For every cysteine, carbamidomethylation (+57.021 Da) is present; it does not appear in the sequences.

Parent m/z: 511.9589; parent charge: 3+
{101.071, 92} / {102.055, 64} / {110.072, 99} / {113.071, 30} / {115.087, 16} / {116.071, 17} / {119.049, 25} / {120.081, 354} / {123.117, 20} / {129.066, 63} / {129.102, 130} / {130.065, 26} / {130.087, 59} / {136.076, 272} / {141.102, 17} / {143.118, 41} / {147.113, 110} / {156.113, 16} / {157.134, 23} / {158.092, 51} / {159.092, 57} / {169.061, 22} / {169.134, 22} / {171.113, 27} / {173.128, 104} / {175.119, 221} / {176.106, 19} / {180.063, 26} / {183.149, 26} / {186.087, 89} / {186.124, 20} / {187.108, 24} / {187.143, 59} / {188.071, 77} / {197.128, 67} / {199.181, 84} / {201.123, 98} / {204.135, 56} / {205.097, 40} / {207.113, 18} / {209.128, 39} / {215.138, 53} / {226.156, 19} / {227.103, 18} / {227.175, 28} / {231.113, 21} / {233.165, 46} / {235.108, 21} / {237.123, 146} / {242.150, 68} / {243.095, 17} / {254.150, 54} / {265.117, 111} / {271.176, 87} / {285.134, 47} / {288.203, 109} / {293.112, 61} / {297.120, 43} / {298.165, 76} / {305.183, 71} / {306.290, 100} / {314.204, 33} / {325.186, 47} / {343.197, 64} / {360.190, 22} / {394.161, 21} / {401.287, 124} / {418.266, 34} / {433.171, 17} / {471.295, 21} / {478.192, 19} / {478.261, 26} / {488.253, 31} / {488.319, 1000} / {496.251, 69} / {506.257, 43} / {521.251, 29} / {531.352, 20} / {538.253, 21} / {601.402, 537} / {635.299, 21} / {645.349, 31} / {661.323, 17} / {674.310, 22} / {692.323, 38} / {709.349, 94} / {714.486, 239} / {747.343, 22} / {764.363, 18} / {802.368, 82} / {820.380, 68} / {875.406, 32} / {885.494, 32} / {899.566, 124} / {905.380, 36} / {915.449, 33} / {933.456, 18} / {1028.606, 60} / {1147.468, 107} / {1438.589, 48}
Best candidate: AGLTYEGQLISILR - 99%
Elemental formula: C69H116N18O21; Theoretical neutral mass: 1532.8562 Da; Error: -0.9 ppm; Share of listed intensity explained: 64%; Backbone bonds with an ion: 12 of 13; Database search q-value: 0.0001
Peak identities: 101.07: a2, 102.06: Imm-E, 129.07: b2, 136.08: Imm-Y, 143.12: internal-GL-CO, 158.09: y1-NH3, 171.11: internal-GL, 173.13: internal-IS-CO, 175.12: y1, 186.09: internal-GQ, 187.14: internal-LT-CO, 197.13: internal-LT-H2O, 199.18: internal-LI-CO, 201.12: internal-IS, 215.14: internal-LT, 227.18: internal-LI, 237.12: internal-TY-CO, 242.15: b3, 265.12: internal-TY, 271.18: y2-NH3, 288.20: y2, 293.11: internal-YE, 314.20: internal-LIS, 325.19: b4-H2O, 343.20: b4, 394.16: internal-TYE, 401.29: y3, 471.30: y4-NH3, 478.19: internal-YEGQ, 478.26: a5, 488.25: b5-H2O, 488.32: y4, 506.26: b5, 601.40: y5, 635.30: b6, 674.31: b7-H2O, 692.32: b7, 714.49: y6, 802.37: b8-H2O, 820.38: b8, 899.57: y8, 915.45: b9-H2O, 1028.61: y9

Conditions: Biological source: Danio rerio. Conditions of this sample: material: larval heads. Peptides were generated by digestion with trypsin. Source instrument: Q Exactive. The peak lists were processed by MaxQuant, which moves fragments of known charge to their 1+ m/z.